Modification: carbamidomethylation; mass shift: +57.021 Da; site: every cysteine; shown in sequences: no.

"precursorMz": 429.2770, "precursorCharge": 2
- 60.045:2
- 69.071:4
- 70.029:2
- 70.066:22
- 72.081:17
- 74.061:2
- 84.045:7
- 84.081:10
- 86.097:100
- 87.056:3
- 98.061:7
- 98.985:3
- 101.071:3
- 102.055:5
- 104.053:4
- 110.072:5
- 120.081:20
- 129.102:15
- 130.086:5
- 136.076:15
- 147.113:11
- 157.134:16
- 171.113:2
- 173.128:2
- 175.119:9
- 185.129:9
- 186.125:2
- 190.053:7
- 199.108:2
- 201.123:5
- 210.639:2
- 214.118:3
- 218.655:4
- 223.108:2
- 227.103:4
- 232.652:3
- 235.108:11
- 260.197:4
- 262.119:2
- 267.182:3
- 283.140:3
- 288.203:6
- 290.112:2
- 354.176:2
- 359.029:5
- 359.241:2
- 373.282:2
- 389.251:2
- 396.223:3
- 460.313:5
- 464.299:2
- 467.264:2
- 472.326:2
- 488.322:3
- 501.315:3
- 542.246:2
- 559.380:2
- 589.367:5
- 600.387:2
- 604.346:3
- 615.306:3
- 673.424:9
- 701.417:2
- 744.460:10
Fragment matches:
y1 147.11
y2 260.20
y3 373.28
y4 460.31
y5 559.38
y6 673.42
y7 744.46
b2 185.13
y1-H2O 129.10
y1-NH3 130.09
b5-H2O 467.26
a2 157.13
internal-SI-CO 173.13
internal-NV-CO 186.13
internal-SI 201.12
internal-NV 214.12
immonium S 60.05
immonium V 72.08
immonium K-NH3 84.08
immonium L/I 86.10
immonium N 87.06
Peptide: IANVSILK
Confidence in the match: very high
Mods: none | Chemical formula: C39H72N10O11 | Error: +1.4 ppm | From protein: Vacuolar protein sorting-associated protein 33B (Vps33b, P59016) | Position in protein: 52-59 | Taxon: Mus musculus

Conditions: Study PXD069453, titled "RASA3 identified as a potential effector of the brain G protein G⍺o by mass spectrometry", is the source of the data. The sample material stems from Mus musculus. Conditions of this sample: material: whole brain lysate immunoprecipitate; treatment: control IgG IP; extract: gel plug in-gel tryptic digest. Cleavage enzyme: trypsin. Spectra from Q Exactive Plus.